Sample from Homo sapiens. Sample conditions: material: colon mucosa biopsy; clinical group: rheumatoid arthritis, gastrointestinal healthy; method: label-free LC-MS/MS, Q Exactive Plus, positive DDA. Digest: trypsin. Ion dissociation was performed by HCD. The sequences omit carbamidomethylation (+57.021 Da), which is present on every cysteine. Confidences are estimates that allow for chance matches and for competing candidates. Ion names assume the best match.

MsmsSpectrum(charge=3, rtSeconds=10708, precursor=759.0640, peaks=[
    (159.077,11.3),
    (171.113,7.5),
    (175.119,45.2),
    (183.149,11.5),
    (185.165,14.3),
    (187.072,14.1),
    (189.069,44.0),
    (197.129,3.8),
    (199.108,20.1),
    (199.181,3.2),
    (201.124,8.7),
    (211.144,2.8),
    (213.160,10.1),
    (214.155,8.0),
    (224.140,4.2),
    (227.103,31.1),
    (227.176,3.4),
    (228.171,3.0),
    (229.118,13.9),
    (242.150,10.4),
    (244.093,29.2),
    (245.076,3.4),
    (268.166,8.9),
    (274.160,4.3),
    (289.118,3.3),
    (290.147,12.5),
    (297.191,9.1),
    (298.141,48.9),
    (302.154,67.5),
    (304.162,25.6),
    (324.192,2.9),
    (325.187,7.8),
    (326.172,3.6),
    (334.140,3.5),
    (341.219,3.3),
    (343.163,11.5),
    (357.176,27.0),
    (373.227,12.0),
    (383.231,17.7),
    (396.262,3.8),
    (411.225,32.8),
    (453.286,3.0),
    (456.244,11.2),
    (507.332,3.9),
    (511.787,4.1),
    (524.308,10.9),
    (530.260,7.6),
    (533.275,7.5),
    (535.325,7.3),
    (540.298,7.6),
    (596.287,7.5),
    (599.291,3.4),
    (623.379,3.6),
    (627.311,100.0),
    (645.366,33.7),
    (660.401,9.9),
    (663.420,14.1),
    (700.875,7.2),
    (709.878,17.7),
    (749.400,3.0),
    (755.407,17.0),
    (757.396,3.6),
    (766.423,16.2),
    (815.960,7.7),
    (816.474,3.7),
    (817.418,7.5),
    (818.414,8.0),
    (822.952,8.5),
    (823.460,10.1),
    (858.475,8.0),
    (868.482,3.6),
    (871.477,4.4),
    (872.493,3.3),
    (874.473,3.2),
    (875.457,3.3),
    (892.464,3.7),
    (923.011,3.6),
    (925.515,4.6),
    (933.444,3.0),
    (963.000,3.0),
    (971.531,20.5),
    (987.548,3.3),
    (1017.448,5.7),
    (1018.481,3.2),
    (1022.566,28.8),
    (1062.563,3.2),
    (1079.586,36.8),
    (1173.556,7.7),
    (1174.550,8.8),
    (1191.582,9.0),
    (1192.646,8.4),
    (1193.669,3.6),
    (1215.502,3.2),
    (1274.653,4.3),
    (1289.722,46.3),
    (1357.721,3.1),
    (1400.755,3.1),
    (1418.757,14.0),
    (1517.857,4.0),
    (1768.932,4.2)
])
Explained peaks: 175.119 [y1 +R]; 304.162 [y2 +E]; 530.260 [y4 +PE]; 627.311 [y5 +P]; 755.407 [y6 +K]; 868.482 [y7 +L]; 925.515 [y8 +G]; 1022.566 [y9 +P]; 511.787 [y9++]; 1079.586 [y10 +G]; 540.298 [y10++]; 1289.722 [y12 +PL]; 645.366 [y12++]; 1418.757 [y13 +E]; 815.960 [y15++ +LV]; 189.069 [b2 +MG]; 302.154 [b3 +L]; 757.396 [b7]; 1062.563 [y10-NH3]; 1400.755 [y13-H2O]; 700.875 [y13-H2O++]; 871.477 [y16-NH3++]; 274.160 [a3]; 171.113 [int GL]; 183.149 [int PL-CO]; 185.165 [int LV-CO]; 199.108 [int EP-CO]; 201.124 [int VE-CO]; 211.144 [int PL]; 213.160 [int LV]; 214.155 [int QL-CO]; 227.103 [int EP]; 229.118 [int VE]; 242.150 [int QL]; 244.093 [int DQ]; 268.166 [int PLG]; 325.187 [int LGPG]; 326.172 [int VEP]; 341.219 [int QLV]; 343.163 [int VDQ]; 357.176 [int DQL]; 396.262 [int PGLK]; 456.244 [int LVDQ]; 535.325 [int PLGPGL]
Hits:
1) MGLVDQLVEPLGPGLKPPEER isolated at M+1 (prob. 70%)
2) MGLVDQ(deam)LVEPLGPGLKPPEER (prob. 20%)
The extra dalton could be deamidation or an isotope peak.
Measured neutral mass: 2274.170 Da (M+1 peak)